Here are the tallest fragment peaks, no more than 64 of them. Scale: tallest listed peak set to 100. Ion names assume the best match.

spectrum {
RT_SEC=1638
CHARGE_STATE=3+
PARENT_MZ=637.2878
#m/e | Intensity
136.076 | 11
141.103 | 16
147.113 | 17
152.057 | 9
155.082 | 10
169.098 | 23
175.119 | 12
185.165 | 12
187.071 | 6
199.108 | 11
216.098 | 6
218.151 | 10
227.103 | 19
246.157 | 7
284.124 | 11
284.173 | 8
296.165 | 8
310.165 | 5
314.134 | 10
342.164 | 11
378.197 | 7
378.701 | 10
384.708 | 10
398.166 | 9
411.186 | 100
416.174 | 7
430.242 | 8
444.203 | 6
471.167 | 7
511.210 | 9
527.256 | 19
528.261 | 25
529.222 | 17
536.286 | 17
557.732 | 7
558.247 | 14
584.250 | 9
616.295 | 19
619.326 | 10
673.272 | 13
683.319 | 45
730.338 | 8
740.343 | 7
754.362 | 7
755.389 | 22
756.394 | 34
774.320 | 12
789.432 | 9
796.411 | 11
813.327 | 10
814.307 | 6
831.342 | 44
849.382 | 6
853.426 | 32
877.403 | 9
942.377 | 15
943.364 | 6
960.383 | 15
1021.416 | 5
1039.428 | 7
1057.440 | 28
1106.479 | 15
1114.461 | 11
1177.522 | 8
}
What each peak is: 147.113: y1, 155.082: internal GP, 185.165: a2, 187.071: internal EG, 199.108: internal PE-CO, 227.103: internal PE, 284.124: internal GPE, 284.173: y2, 342.164: b6^2+, 416.174: y7^2+, 444.203: y3, 471.167: internal DHAM[Oxidation], 529.222: y9^2+, 536.286: b5, 557.732: y10^2+, 558.247: y4, 673.272: y5, 683.319: b6, 774.320: y6, 789.432: b8-CH4SO, 796.411: b7, 813.327: y7-H2O, 814.307: y7-NH3, 831.342: y7, 853.426: b8, 942.377: y8-H2O, 943.364: y8-NH3, 960.383: y8, 1039.428: y9-H2O, 1057.440: y9, 1114.461: y10
Ranked matches:
1. VLDHAM[Oxidation]IGPEGTDNC[Carbamidomethyl]HK (99%)
Chemical formula: C78H124N24O28S2; Calculated monoisotopic mass: 1908.8458 Da; Bonds covered: 12 of 16; Source protein: Beta-catenin-like protein 1 (CTNNBL1, Q8WYA6); Location: 356-372; Organism: Homo sapiens; Observed mass: 1908.842 Da; Order not shown by the fragments: V1-A5

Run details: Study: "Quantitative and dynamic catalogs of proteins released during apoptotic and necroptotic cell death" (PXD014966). Organism of origin: Homo sapiens. Sample conditions: treatment: vehicle (DMSO); time: 7 h; method: label-free. Digestion enzyme: trypsin. How were the ions fragmented? By HCD.